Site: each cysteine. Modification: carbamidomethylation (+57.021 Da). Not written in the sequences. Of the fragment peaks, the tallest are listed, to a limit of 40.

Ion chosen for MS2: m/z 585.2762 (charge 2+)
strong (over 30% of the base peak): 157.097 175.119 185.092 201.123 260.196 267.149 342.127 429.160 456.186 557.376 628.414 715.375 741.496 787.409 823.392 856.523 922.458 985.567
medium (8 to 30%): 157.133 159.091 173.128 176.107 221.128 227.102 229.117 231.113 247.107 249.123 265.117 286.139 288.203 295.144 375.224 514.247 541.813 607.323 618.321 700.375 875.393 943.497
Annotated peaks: immonium W 159.091, y_2+ 260.196, a_2+ 267.149, b_2+ 295.144, y_3+ 375.224, internal PGWD 456.186, y_5+ 618.321, y_6+ 715.375
Candidate sequences: {"FFCPGWDLK": 0.99}
Mods: only the fixed ones | Formula: C57H76N12O13S | Precursor error: +0.3 ppm | Explained intensity: 26% | Protein: Carnitinyl-CoA dehydratase (caiD-2, Q5LKU4) | Protein positions: 60-68 | Organism: Ruegeria pomeroyi | Order not fixed by the main ion series: G5-W6, L8-K9

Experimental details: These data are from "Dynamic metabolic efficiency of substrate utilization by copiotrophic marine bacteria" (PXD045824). The study's record names Alteromonas macleodii and Ruegeria pomeroyi DSS-3. Recorded for this sample: strain: DSS-3; material: cells; medium: acetate. Digestion was done with trypsin. Spectra from Orbitrap Fusion.